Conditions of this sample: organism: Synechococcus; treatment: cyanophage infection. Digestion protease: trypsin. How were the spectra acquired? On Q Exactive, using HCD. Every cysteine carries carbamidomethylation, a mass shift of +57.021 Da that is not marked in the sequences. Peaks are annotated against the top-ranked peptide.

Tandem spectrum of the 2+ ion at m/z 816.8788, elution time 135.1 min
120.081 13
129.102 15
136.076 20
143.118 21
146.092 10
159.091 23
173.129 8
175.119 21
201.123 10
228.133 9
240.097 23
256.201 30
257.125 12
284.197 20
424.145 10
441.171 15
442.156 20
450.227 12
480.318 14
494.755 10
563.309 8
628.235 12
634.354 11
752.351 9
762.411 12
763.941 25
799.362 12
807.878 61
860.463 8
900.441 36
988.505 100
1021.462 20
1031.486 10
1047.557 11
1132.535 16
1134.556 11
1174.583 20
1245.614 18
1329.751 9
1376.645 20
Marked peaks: 988.505 is y9, 807.878 is p-18^2+, 159.091 is imm W, 240.097 is b2-17, 175.119 is y1, 1376.645 is y12, 1174.583 is y10, 442.156 is b4-17, 441.171 is b4-18, 628.235 is b5-17, 450.227 is y4, 762.411 is y7, 257.125 is b2, 634.354 is y6, 494.755 is y9^2+, 563.309 is y5
Sequence: QQSDWPEQALTSSR
Confidence in the match: 90%
Modifications: none
Chemical formula: C68H105N21O26
Calculated monoisotopic mass: 1631.7540 Da
Precursor error: -6.7 ppm
Neutral mass: 1631.743 Da
Residues whose order the peaks leave open: S3-D4, P6-E7, T11-S13